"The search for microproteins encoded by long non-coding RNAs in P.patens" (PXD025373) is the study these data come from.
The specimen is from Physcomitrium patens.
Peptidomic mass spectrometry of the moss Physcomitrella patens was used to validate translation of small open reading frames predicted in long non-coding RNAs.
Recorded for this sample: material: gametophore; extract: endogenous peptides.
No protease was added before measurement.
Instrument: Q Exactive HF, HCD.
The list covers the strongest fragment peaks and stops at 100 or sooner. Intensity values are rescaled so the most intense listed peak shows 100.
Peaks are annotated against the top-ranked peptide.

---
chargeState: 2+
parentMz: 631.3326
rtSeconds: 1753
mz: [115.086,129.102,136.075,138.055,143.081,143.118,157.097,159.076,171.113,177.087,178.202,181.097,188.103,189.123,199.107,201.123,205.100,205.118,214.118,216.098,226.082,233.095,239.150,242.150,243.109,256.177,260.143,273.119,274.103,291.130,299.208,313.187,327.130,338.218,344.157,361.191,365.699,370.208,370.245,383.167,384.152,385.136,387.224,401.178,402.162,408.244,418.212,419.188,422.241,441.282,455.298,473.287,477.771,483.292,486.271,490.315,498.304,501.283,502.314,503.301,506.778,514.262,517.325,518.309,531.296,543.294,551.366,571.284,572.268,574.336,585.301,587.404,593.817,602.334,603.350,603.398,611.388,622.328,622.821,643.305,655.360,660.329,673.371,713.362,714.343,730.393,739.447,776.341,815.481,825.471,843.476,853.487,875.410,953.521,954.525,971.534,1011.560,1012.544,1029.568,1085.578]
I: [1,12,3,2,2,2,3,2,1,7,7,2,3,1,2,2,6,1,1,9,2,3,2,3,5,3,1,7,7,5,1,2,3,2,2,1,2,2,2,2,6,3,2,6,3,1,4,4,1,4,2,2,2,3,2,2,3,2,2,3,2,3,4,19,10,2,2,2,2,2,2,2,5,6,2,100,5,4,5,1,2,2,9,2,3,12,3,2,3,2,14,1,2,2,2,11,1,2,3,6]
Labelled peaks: 843.476 (b9); 730.393 (b8); 971.534 (b10); 531.296 (b5); 673.371 (b7); 274.103 (y3-NH3); 177.087 (y2); 273.119 (y3-H2O); 602.334 (b6); 401.178 (y4-H2O); 205.100 (a2); 1085.578 (b11); 593.817 (b12^2); 622.821 (precursor-NH3^2); 291.130 (y3); 622.328 (precursor-H2O^2); 418.212 (b4); 419.188 (y4); 815.481 (a9); 402.162 (y4-NH3); 503.301 (a5); 714.343 (y8-NH3); 1029.568 (y11); 242.150 (int. GIA); 233.095 (b2); 370.245 (int. KGIA); 370.208 (int. AGIQ); 585.301 (b6-NH3); 313.187 (int. GIAA); 159.076 (y2-H2O); 365.699 (b8^2); 571.284 (y6-H2O); 344.157 (int. QNT); 1012.544 (y11-NH3); 825.471 (b9-H2O); 543.294 (b11^2); 713.362 (b8-NH3); 572.268 (y6-NH3); 506.778 (y11-NH3^2); 655.360 (b7-H2O); 574.336 (a6); 486.271 (b10^2); 953.521 (b10-H2O); 660.329 (y7); 422.241 (b9^2); 299.208 (int. KGI); 361.191 (b3); 643.305 (y7-NH3); 1011.560 (y11-H2O)
Top candidate: TMKGIAAGIQNTG (almost certain, 99%)
PTMs: none
Calculated monoisotopic mass: 1260.6496 Da
Mass error: +0.8 ppm
Matched intensity: 43%
Order taken from the database: T1-M2